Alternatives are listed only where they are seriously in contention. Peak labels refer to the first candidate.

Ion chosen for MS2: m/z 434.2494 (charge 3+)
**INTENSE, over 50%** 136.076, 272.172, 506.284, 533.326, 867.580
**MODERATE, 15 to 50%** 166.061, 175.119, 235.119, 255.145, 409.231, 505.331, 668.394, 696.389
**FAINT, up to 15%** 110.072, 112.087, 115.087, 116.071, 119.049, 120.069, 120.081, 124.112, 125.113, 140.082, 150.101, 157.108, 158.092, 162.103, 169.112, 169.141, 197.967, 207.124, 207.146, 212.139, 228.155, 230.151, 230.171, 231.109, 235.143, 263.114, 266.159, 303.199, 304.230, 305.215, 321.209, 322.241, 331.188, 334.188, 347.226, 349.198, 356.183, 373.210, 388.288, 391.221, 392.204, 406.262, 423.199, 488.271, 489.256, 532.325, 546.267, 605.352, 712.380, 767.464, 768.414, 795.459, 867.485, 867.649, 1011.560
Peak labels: 175.119: y1 +R; 272.172: y2 +P; 409.231: y3 +H; 506.284: y4 +P; 605.352: y5 +V; 768.414: y6 +Y; 867.485: y7 +V; 533.326: b2 +[TMTpro]-EV; 696.389: b3 +Y; 795.459: b4 +V; 157.108: y1-H2O; 158.092: y1-NH3; 255.145: y2-NH3; 391.221: y3-H2O; 392.204: y3-NH3; 488.271: y4-H2O; 489.256: y4-NH3; 1011.560: b6-H2O; 406.262: a1; 505.331: a2; 668.394: a3; 767.464: a4; 207.124: PH-CO internal; 235.119: PH internal; 334.188: VPH internal; 110.072: immonium H; 112.087: immonium R-NH3; 136.076: immonium Y; 305.215: cleaved tag
ID: [TMTpro]-EVYVPHPR
Probability correct: 0.99
Modifications: a TMTpro tag on the N-terminus | Monoisotopic mass: 1299.7260 Da | Mass error: +0.3 ppm | Intensity explained: 74% | Cleavages seen: 7 of 7 | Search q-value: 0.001 | Protein match: Large ribosomal subunit protein bL27m (MRPL27, Q9P0M9) | Residues: 102-109 | Order not fixed by the main ion series: none

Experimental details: This one is from Homo sapiens. Recorded for this sample: strain: HepaRG. Digested with trypsin.